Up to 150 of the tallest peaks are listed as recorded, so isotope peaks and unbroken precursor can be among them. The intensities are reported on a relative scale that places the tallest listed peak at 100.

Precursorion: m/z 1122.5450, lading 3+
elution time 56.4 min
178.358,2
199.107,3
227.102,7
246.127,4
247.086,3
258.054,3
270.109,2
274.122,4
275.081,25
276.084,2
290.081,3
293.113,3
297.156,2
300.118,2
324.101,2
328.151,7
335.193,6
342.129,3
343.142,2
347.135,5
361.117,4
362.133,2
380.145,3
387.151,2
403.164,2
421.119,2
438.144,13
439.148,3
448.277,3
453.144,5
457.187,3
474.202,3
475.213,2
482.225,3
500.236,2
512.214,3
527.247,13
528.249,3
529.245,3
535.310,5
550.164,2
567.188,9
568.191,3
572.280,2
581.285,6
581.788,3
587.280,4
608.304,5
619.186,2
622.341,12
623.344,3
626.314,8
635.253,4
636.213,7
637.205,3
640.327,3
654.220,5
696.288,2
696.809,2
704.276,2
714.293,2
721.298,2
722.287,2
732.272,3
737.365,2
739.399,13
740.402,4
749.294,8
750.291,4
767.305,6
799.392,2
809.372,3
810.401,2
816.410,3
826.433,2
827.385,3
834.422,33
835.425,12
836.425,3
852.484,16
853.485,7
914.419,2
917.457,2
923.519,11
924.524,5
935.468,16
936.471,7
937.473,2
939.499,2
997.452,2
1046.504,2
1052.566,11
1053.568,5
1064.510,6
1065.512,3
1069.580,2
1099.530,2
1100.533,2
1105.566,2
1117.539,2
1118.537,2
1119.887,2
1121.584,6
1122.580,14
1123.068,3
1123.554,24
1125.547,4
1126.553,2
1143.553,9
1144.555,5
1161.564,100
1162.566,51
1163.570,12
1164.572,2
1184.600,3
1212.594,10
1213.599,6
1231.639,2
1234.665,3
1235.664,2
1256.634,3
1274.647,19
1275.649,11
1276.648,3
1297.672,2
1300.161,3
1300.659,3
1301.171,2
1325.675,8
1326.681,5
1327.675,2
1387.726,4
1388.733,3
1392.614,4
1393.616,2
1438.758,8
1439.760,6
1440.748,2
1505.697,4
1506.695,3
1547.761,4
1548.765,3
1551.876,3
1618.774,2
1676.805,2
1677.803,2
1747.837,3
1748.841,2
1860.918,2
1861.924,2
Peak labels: 335.193 [y3], 448.277 [y4], 535.310 [y5], 622.341 [y6], 737.365 [y7], 834.422 [y8], 935.468 [y9], 1064.510 [y10], 1161.564 [y11], 581.285 [y11 2+], 1274.647 [y12], 1387.726 [y13], 1547.761 [y14], 1676.805 [y15], 1747.837 [y16], 1860.918 [y17], 1300.161 [y24 2+], 275.081 [b2], 438.144 [b3], 567.188 [b4], 654.220 [b5], 767.305 [b6], 1392.614 [b12], 696.809 [b12 2+], 1505.697 [b13], 1618.774 [b14], 816.410 [y8-H2O], 917.457 [y9-H2O], 1143.553 [y11-H2O], 572.280 [y11-H2O 2+], 1256.634 [y12-H2O], 258.054 [b2-NH3], 421.119 [b3-NH3], 550.164 [b4-NH3], 636.213 [b5-H2O], 749.294 [b6-H2O], 247.086 [a2], 199.107 [internal TP], 227.102 [internal PE], 246.127 [internal C(+57.02)I-CO], 274.122 [internal C(+57.02)I], 290.081 [internal EC(+57.02)], 293.113 [internal YE], 300.118 [internal PDS], 324.101 [internal C(+57.02)Y], 328.151 [internal PET], 342.129 [internal PED], 361.117 [internal AEC(+57.02)], 362.133 [internal YES-H2O], 380.145 [internal YES], 387.151 [internal PDSS], 403.164 [internal EC(+57.02)I], 453.144 [internal C(+57.02)YE], 474.202 [internal LAEC(+57.02)], 500.236 [internal PDSSL], 527.247 [internal PEDGK], 626.314 [internal PEDGKV], 276.084 [b2 iso1], 439.148 [b3 iso1], 528.249 [internal PEDGK iso1], 568.191 [b4 iso1], 581.788 [y11 2+ iso1], 623.344 [y6 iso1], 750.291 [b6-H2O iso1], 835.425 [y8 iso1], 836.425 [y8 iso2], 936.471 [y9 iso1], 937.473 [y9 iso2], 1065.512 [y10 iso1], 1144.555 [y11-H2O iso1], 1162.566 [y11 iso1], 1163.570 [y11 iso2], 1164.572 [y11 iso3], 1275.649 [y12 iso1], 1276.648 [y12 iso2], 1300.659 [y24 2+ iso1], 1301.171 [y24 2+ iso2], 1388.733 [y13 iso1], 1393.616 [b12 iso1], 1506.695 [b13 iso1], 1548.765 [y14 iso1], 1677.803 [y15 iso1], 1748.841 [y16 iso1], 1861.924 [y17 iso1]
Potential peptides:
1) NC(+57.02)YESLPEDGKVILAEC(+57.02)ILPETPDSSLSTK 0.99
Modified residues: carbamidomethylation on C2 and carbamidomethylation on C17 | Molecular formula: C144H233N35O53S2 | Calculated monoisotopic mass: 3364.6054 Da | Error: +2.3 ppm | Intensity explained: 67% | Bonds covered: 21 of 29 | Neutral mass: 3364.613 Da | Stretches of unproven order: N1-C2, P7-V12, S28-K30

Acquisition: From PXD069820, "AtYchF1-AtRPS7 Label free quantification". Taxonomy: Arabidopsis thaliana. Sample conditions: material: whole seedlings; time: 11 days old. Digestion: trypsin. Data were collected with HCD fragmentation on Orbitrap Fusion Lumos.